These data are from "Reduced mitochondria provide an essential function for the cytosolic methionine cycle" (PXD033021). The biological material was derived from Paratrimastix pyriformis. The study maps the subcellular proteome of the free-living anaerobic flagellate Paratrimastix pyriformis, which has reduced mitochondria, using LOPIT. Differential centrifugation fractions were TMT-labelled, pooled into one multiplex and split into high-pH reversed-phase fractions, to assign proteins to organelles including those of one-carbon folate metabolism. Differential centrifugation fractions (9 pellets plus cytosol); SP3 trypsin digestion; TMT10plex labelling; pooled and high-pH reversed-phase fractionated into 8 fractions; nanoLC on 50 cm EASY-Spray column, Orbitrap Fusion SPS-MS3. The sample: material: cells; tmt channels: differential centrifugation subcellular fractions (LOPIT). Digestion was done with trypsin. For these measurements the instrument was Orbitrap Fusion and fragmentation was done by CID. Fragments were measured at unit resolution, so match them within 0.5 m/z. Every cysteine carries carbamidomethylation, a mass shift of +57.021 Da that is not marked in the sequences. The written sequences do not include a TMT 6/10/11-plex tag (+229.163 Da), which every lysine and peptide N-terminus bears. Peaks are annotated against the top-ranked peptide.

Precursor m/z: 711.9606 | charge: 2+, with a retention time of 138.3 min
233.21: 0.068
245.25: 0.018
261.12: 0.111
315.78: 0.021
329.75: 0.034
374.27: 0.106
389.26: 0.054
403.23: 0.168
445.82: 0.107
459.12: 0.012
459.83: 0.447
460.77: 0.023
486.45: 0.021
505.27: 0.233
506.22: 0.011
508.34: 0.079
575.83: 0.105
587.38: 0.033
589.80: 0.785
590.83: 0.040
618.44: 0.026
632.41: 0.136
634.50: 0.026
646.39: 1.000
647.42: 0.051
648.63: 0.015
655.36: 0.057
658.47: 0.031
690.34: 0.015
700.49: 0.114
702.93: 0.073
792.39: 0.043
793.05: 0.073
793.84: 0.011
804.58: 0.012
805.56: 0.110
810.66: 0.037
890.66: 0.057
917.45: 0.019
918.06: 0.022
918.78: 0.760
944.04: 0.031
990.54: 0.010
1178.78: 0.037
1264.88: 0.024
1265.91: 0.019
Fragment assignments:
* 245.25 = y2+ +LL
* 505.27 = y4+ +PY
* 618.44 = y5+ +I
* 587.38 = b1+ +K
* 658.47 = b2+ +A
* 805.56 = b3+ +F
* 918.78 = b4+ +I
* 459.83 = b4++
* 508.34 = b5++ +P
* 1178.78 = b6+ +Y
* 589.80 = b6++
* 646.39 = b7++ +L
* 890.66 = a4+
* 702.93 = precursor-H2O++
* 506.22 = y4+ isotope
Suggested sequence: KAFIPYLL [0.99]
Formula: C66[13C]8H117N11[15N]2O14
Monoisotopic mass: 1421.9052 Da
Mass error: +1.0 ppm
Intensity explained: 70%
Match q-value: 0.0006
Protein match: 3-oxo-5-alpha-steroid 4-dehydrogenase (PAPYR_6555, A0ABQ8UIW7)
Measured neutral mass: 1421.907 Da